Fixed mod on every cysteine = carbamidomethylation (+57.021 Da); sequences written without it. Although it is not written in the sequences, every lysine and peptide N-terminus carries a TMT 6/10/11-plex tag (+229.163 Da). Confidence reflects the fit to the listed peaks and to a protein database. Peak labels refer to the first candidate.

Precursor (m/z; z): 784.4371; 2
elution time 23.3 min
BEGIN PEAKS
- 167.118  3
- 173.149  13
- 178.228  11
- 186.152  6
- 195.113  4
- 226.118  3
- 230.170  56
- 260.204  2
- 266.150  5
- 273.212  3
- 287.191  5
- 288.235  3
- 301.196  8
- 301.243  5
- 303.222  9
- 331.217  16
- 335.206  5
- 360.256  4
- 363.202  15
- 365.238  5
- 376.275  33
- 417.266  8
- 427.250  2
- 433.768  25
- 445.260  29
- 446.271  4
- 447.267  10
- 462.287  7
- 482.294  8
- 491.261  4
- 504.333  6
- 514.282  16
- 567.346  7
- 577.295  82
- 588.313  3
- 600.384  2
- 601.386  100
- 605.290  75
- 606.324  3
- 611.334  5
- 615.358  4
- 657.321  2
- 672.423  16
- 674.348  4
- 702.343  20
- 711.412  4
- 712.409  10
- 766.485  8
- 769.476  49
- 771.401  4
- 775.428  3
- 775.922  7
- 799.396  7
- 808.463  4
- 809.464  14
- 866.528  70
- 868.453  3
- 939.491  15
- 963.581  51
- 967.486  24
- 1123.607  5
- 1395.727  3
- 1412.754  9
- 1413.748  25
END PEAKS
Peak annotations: 376.275 is y1 +K; 504.333 is y2 +Q; 601.386 is y3 +P; 672.423 is y4 +A; 769.476 is y5 +P; 866.528 is y6 +P; 433.768 is y6 2+; 963.581 is y7 +P; 482.294 is y7 2+; 1123.607 is y8 +C; 331.217 is b1 +T; 445.260 is b2 +N; 605.290 is b3 +C; 702.343 is b4 +P; 799.396 is b5 +P; 967.486 is b7 +PA; 427.250 is b2-H2O; 303.222 is a1; 417.266 is a2; 577.295 is a3; 674.348 is a4; 771.401 is a5; 939.491 is a7; 775.428 is p-H2O 2+; 775.922 is p-NH3 2+; 167.118 is int PP-CO; 195.113 is int PP; 226.118 is int PQ; 266.150 is int PPA; 363.202 is int PPPA; 491.261 is int PPAPQ; 588.313 is int PPPAPQ; 230.170 is cleaved tag
Assignment: TNCPPPAPQK [99%]
Theoretical neutral mass: 1566.8594 Da
Precursor error: +0.2 ppm
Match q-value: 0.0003
Source protein: Spermatogenesis-associated protein 20 (Spata20, Q6T393)
Organism: Rattus norvegicus

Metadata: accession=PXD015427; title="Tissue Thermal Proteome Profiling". Sample origin: Rattus norvegicus. Enzymatic digestion was performed using trypsin. Peptides were fragmented with HCD and the spectra were recorded on Q Exactive.